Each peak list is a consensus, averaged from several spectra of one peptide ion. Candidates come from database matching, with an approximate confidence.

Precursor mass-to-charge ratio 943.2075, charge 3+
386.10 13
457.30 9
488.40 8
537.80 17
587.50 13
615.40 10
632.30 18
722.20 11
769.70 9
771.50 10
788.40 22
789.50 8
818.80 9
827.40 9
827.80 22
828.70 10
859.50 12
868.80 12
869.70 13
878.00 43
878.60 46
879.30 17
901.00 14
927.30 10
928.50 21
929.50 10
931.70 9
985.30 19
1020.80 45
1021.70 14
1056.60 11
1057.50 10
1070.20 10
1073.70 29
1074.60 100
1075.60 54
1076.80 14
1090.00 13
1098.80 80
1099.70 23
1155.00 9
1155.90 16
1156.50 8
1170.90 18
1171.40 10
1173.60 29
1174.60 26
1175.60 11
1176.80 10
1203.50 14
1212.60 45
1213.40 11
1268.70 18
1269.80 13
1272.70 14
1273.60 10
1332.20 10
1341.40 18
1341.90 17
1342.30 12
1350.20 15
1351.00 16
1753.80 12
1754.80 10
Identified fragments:
- y4, 488.40
- y9^2 or b10^2, 537.80
- y10^2, 587.50
- b5-NH3, 615.40
- b5, 632.30
- y13^2 or b14^2, 722.20
- b7, 788.40
- b7 13C, 789.50
- y15^2, 827.40
- b8, 859.50
- y18^2, 985.30
- y19^2, 1020.80
- y9-H2O or b10-NH3, 1056.60
- y20^2, 1070.20
- b10, 1073.70
- y9, 1074.60
- y9 13C, 1075.60
- y21^2, 1098.80
- y22^2, 1155.00
- b22^2, 1170.90
- y10, 1173.60
- y23^2, 1212.60
- y11, 1272.70
- y11 13C, 1273.60
- b25-H2O^2, 1332.20
- b25^2 or y25-H2O^2, 1341.40
- y25^2, 1350.20
- b17, 1753.80
- b17 13C, 1754.80
What it could be:
1. KYINIGVAVDTPNGLVVPVFKDVNKK | secure, 99%
Modifications: none
Monoisotopic mass: 2826.6008 Da
Source protein: Dihydrolipoyllysine-residue acetyltransferase component of pyruvate dehydrogenase complex (aceF, P06959)

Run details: Sample source (organism): Escherichia coli. How were the ions fragmented? By CID. Fragment masses are of low resolution, good to about 0.5 m/z.